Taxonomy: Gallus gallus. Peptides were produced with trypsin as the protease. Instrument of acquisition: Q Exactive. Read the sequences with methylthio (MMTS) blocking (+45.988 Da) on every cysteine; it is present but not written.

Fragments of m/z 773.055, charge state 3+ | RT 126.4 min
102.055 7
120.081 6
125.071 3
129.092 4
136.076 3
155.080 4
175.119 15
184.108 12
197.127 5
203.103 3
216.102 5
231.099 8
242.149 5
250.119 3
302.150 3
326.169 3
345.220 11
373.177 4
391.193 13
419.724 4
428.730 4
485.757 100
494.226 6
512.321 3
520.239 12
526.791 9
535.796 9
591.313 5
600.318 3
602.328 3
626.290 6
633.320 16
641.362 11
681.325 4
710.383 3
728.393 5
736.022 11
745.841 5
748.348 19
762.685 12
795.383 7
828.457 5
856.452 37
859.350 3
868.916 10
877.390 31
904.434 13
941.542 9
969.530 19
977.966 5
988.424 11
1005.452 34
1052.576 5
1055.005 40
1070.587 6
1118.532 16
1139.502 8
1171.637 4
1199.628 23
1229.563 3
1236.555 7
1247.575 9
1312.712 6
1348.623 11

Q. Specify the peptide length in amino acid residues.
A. It contains 19 residues.

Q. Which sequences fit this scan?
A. IRELESQITELQEDLESER 99%

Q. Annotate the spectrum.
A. [(175.119, "y1 +R"), (391.193, "y3 +SE"), (520.239, "y4 +E"), (633.320, "y5 +L"), (748.348, "y6 +D"), (877.390, "y7 +E"), (1005.452, "y8 +Q"), (1118.532, "y9 +L"), (1247.575, "y10 +E"), (1348.623, "y11 +T"), (795.383, "y13++ +QI"), (512.321, "b4"), (641.362, "b5 +E"), (728.393, "b6 +S"), (856.452, "b7 +Q"), (428.730, "b7++"), (969.530, "b8 +I"), (1070.587, "b9 +T"), (535.796, "b9++"), (1199.628, "b10 +E"), (600.318, "b10++"), (1312.712, "b11 +L"), (988.424, "y8-NH3"), (494.226, "y8-H2O++"), (1229.563, "y10-H2O"), (710.383, "b6-H2O"), (419.724, "b7-H2O++"), (1052.576, "b9-H2O"), (526.791, "b9-H2O++"), (591.313, "b10-H2O++"), (828.457, "a7"), (941.542, "a8"), (1171.637, "a10"), (203.103, "internal TE-CO"), (231.099, "internal TE"), (242.149, "internal QI"), (102.055, "E immonium")]

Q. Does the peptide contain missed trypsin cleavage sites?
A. Cleavage did not occur after R2; the total is 1.

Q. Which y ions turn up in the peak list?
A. y1, y3, y4, y5, y6, y7, y8, y9, y10, y11 and y13.

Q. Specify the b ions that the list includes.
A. b4, b5, b6, b7, b8, b9, b10 and b11.

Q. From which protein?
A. Myosin-9 (MYH9, P14105), residues 1106 to 1124.